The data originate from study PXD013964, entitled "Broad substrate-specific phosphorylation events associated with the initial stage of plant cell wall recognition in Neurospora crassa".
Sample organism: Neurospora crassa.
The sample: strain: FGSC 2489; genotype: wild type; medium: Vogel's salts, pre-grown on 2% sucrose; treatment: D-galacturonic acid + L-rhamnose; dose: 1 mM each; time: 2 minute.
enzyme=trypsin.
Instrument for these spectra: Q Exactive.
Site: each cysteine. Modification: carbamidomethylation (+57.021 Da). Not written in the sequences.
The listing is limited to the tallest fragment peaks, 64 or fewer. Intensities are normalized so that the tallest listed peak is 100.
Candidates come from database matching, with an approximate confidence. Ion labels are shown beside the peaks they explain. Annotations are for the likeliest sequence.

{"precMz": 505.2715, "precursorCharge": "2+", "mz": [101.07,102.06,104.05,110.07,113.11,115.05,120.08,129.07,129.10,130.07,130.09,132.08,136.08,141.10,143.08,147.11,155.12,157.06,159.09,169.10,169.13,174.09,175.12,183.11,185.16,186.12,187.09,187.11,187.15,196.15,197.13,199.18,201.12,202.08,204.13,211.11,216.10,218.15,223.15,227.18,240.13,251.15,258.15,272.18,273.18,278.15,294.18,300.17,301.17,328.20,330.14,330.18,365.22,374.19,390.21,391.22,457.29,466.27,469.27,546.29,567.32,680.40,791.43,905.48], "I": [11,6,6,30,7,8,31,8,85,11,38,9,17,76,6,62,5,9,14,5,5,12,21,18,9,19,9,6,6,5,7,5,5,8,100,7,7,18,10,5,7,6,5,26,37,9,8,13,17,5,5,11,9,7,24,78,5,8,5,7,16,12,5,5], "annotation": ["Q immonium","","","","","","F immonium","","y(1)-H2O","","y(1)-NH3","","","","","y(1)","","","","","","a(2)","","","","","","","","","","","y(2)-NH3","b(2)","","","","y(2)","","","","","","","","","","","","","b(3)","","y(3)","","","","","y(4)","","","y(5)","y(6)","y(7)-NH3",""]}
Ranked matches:
- NSQLTTFAK - 99%
Molecular formula: C44H72N12O15
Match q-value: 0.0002
Order not shown by the fragments: N1-S2